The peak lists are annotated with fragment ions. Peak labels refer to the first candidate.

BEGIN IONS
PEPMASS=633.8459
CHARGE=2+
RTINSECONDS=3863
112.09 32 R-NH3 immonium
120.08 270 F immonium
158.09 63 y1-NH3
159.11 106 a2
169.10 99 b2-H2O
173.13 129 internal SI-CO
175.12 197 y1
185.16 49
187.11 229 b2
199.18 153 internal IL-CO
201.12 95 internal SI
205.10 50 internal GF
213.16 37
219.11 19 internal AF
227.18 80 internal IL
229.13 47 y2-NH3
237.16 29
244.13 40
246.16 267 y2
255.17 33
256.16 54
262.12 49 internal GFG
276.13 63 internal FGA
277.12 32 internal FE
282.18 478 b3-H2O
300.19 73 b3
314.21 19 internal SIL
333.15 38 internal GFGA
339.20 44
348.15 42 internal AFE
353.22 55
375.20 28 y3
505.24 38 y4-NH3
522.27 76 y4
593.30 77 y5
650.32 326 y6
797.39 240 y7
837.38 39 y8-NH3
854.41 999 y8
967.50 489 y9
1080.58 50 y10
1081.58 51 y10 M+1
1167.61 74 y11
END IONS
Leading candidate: VSILGFGAFEAR
Reliability: 99%
PTMs: none; Chemical formula: C59H91N15O16; Calculated monoisotopic mass: 1265.6768 Da; Precursor error: +0.3 ppm; Species: Synechococcus elongatus; Precursor neutral mass: 1265.677 Da; Residues whose order the peaks leave open: none

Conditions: Material from Synechococcus elongatus PCC 7942 = FACHB-805 was analysed. Digest: trypsin. Which instrument? Q Exactive.